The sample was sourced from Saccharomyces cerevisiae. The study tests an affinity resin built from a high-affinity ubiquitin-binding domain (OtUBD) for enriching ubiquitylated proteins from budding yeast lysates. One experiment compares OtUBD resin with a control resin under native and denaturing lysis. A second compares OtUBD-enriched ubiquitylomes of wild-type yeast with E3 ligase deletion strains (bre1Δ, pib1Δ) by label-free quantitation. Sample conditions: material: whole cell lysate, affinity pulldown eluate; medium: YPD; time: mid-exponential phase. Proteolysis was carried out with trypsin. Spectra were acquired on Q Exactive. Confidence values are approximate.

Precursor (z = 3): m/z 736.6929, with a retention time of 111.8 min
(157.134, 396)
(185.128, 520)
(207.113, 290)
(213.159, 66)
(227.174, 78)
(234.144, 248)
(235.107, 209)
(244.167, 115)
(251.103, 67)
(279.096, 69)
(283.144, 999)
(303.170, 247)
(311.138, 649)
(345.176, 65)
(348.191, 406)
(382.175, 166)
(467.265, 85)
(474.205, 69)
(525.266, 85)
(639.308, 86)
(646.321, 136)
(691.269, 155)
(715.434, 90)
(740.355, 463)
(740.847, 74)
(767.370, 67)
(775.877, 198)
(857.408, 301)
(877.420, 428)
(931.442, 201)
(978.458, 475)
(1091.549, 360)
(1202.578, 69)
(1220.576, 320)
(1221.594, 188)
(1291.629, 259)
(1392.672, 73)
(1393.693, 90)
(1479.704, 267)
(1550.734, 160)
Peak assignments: 234.144 [y2], 525.266 [y4], 639.308 [y5], 740.355 [y6], 877.420 [y7], 978.458 [y8], 1091.549 [y9], 1220.576 [y10], 1291.629 [y11], 646.321 [y11^2], 1392.672 [y12], 1479.704 [y13], 1550.734 [y14], 775.877 [y14^2], 857.408 [y15^2], 185.128 [b2], 348.191 [b3], 345.176 [y3-NH3], 1202.578 [y10-H2O], 767.370 [y14-NH3^2], 157.134 [a2], 207.113 [int AY-CO], 235.107 [int AY], 283.144 [int YF-CO], 311.138 [int YF], 382.175 [int AYF], 474.205 [int YFY]
Peptide candidates: {"LAYFYASTAELTHTNYQSK": "99%"}
Modifications: none; Formula: C101H146N24O32; Theoretical neutral mass: 2207.0535 Da; Share of listed intensity explained: 84%; Cleavages seen: 15 of 18; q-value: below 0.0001; Protein match: UBP3-associated protein BRE5 (BRE5, P53741); Observed mass: 2207.057 Da; Order not fixed by the main ion series: L1-A2, Y16-Q17, S18-K19